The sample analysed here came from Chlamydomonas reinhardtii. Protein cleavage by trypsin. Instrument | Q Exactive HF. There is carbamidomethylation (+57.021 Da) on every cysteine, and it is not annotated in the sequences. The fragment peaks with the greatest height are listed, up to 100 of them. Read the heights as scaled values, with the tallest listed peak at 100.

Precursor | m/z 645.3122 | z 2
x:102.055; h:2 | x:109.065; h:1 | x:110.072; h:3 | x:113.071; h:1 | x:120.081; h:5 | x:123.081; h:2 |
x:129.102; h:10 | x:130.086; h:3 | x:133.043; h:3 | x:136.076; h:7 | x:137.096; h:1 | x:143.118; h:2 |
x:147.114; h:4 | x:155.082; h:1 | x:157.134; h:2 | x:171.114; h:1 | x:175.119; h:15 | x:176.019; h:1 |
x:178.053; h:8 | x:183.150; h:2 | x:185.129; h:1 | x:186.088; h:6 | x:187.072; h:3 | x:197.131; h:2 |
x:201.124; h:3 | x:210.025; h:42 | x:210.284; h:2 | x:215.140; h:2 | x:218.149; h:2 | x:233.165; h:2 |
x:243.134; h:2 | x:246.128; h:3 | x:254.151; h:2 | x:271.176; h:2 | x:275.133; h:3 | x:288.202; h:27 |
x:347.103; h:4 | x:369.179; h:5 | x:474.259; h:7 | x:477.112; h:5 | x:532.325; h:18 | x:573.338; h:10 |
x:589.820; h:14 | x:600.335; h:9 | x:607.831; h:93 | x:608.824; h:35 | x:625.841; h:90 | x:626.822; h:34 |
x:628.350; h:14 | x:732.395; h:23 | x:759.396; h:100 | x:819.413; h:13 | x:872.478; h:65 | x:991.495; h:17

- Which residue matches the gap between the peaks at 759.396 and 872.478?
  The gap is 113.082, which matches leucine or isoleucine (L/I), residue mass 113.084.

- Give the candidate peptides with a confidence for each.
  ADACLDAVADLR (prob. 0.99)

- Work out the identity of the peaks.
  133.043 imm C(cam)
175.119 y1
187.072 b2
271.176 y2-NH3
288.202 y2
347.103 internal-DAC
474.259 y4
573.338 y5
759.396 y7
872.478 y8

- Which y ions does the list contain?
  y1, y2, y4, y5, y7 and y8.

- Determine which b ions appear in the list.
  b2.

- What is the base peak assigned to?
  Ion y7 is the peak at m/z 759.396: the last 7 residues (DAVADLR), charge 1+.